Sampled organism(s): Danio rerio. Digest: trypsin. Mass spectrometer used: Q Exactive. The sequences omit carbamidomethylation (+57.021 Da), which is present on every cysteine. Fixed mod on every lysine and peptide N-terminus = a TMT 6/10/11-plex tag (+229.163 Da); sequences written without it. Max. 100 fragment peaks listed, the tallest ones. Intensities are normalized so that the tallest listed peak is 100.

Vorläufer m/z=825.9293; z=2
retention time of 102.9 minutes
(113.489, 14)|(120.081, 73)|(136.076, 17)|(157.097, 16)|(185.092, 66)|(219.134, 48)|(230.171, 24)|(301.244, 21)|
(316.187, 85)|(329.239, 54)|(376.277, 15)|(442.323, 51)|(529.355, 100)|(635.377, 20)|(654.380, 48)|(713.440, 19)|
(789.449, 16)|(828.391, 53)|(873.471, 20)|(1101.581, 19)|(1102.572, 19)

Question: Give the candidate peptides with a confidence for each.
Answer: VLSPSCLDSFPSL (confidence 0.99)

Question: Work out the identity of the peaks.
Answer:
120.081: imm(F)
157.097: int. SP-CO
185.092: int. SP
219.134: y2
230.171: intact tag
301.244: a1
316.187: y3
329.239: b1
442.323: b2
529.355: b3
713.440: b5
873.471: b6
1101.581: b8